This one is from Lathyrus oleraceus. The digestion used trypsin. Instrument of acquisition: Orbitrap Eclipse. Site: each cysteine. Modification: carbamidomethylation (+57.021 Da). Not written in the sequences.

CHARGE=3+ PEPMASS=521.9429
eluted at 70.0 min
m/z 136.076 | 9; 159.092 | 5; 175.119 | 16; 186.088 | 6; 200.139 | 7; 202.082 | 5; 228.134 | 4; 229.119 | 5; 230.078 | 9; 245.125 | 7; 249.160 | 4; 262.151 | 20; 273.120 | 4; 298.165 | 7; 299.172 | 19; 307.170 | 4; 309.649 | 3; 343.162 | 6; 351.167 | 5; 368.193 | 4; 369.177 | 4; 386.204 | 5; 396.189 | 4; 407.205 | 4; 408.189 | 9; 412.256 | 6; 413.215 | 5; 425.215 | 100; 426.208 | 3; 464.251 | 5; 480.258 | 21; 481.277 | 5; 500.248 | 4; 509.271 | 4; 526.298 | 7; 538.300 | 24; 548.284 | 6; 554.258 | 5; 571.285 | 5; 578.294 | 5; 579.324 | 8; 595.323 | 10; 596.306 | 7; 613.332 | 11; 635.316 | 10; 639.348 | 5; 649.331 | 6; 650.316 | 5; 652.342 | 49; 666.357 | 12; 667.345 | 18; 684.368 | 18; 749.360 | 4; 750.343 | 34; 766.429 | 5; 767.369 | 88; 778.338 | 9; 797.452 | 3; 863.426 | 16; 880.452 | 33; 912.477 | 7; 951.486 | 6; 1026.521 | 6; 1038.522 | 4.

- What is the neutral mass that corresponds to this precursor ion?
  Subtract 1.00728 from the m/z and multiply the result by 3: 1562.807 Da.

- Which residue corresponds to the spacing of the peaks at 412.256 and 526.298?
  A difference of 114.042 is observed; it matches asparagine (N), residue mass 114.043.

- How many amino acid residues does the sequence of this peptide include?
  14 residues long.

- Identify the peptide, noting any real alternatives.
  1. IGQLNSAIDNIYSR - confident

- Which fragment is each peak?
  136.076 imm(Y) | 175.119 y1 | 186.088 int GQ | 200.139 int LN-CO | 202.082 int NS | 228.134 int LN | 229.119 int ID | 230.078 int DN | 245.125 y2-NH3 | 262.151 y2 | 273.120 int NSA | 299.172 b3 | 343.162 int IDN | 386.204 int LNSA | 407.205 y3-H2O | 408.189 y3-NH3 | 412.256 b4 | 413.215 int GQLN | 425.215 y3 | 509.271 b5-NH3 | 526.298 b5 | 538.300 y4 | 595.323 b6-H2O | 596.306 b6-NH3 | 613.332 b6 | 635.316 y5-NH3 | 652.342 y5 | 666.357 b7-H2O | 667.345 b7-NH3 | 684.368 b7 | 749.360 y6-H2O | 750.343 y6-NH3 | 767.369 y6 | 797.452 b8 | 863.426 y7-NH3 | 880.452 y7 | 912.477 b9 | 951.486 y8 | 1026.521 b10 | 1038.522 y9